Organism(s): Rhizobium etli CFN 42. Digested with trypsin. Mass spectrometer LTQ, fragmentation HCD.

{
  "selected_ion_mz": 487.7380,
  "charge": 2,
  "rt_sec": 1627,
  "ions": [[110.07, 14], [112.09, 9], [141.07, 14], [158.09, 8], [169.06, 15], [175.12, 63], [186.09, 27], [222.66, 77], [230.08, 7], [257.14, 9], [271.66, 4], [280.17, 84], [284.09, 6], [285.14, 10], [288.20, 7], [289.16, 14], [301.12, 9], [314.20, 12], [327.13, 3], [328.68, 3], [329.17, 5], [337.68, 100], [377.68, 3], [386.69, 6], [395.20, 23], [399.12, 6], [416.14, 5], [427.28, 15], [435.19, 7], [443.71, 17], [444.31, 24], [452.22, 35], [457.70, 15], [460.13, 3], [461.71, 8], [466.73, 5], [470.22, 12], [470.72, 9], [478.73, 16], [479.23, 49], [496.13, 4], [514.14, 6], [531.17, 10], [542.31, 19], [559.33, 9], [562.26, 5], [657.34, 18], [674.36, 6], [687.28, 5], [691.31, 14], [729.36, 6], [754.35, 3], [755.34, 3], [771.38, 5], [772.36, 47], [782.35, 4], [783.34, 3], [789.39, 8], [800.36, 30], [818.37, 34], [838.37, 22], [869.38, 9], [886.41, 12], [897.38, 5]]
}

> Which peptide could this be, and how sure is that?
ANDDDLRR
Match confidence: 99%

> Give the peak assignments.
337.68 (y5++), 280.17 (y4++), 175.12 (y1), 479.23 (precursor-NH3++), 772.36 (y6-NH3), 452.22 (y7++), 800.36 (b7), 186.09 (b2), 444.31 (y3), 395.20 (y6++), 542.31 (y4-NH3), 657.34 (y5-NH3), 443.71 (y7-NH3++), 478.73 (precursor-H2O++), 427.28 (y3-NH3), 169.06 (b2-NH3), 886.41 (y7-NH3), 314.20 (y2-NH3), 531.17 (b5), 112.09 (imm. R-NH3), 301.12 (b3), 559.33 (y4), 789.39 (y6), 158.09 (a2), 230.08 (int(ND)), 514.14 (b5-NH3), 386.69 (y6-NH3++), 284.09 (b3-NH3), 399.12 (b4-NH3), 674.36 (y5), 416.14 (b4), 771.38 (y6-H2O), 329.17 (y5-NH3++), 782.35 (b7-H2O), 271.66 (y4-NH3++), 328.68 (y5-H2O++), 783.34 (b7-NH3), 460.13 (int(NDDD))

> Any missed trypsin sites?
1 left uncut: after R7.